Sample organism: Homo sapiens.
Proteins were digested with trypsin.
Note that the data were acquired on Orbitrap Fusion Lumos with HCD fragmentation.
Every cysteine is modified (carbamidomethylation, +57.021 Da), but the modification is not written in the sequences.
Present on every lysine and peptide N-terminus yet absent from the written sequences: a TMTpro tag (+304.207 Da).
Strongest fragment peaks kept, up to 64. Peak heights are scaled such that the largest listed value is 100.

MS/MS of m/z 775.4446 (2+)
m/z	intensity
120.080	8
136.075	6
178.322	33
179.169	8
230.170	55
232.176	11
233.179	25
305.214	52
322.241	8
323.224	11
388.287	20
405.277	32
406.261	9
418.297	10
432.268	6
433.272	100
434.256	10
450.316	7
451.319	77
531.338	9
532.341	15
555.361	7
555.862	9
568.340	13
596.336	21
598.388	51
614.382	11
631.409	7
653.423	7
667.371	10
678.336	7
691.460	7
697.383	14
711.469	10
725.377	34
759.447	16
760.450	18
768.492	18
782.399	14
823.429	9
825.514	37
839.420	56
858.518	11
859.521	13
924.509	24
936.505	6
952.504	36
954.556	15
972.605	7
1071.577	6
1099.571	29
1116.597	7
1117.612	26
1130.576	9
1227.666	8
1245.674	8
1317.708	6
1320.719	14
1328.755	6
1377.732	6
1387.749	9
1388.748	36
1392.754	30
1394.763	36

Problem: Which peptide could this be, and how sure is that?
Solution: QYEGGIFK - 99%

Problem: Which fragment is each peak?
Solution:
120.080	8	F immonium
136.075	6	Y immonium
178.322	33	unassigned
179.169	8	unassigned
230.170	55	unassigned
232.176	11	unassigned
233.179	25	unassigned
305.214	52	cleaved tag
322.241	8	unassigned
323.224	11	unassigned
388.287	20	unassigned
405.277	32	a1
406.261	9	unassigned
418.297	10	unassigned
432.268	6	unassigned
433.272	100	b1
434.256	10	unassigned
450.316	7	unassigned
451.319	77	y1
531.338	9	unassigned
532.341	15	unassigned
555.361	7	unassigned
555.862	9	unassigned
568.340	13	a2
596.336	21	b2
598.388	51	y2
614.382	11	unassigned
631.409	7	unassigned
653.423	7	unassigned
667.371	10	unassigned
678.336	7	unassigned
691.460	7	unassigned
697.383	14	a3
711.469	10	y3
725.377	34	b3
759.447	16	unassigned
760.450	18	unassigned
768.492	18	y4
782.399	14	b4
823.429	9	unassigned
825.514	37	y5
839.420	56	b5
858.518	11	unassigned
859.521	13	unassigned
924.509	24	a6
936.505	6	unassigned
952.504	36	b6
954.556	15	y6
972.605	7	unassigned
1071.577	6	a7
1099.571	29	b7
1116.597	7	unassigned
1117.612	26	y7
1130.576	9	unassigned
1227.666	8	unassigned
1245.674	8	unassigned
1317.708	6	unassigned
1320.719	14	unassigned
1328.755	6	unassigned
1377.732	6	unassigned
1387.749	9	unassigned
1388.748	36	unassigned
1392.754	30	unassigned
1394.763	36	unassigned
Likely also present: GAVVEVIQK (2+, m/z 775.99): 532.34 is b3, 631.41 is b4, 760.45 is b5, 859.52 is b6, 972.61 is b7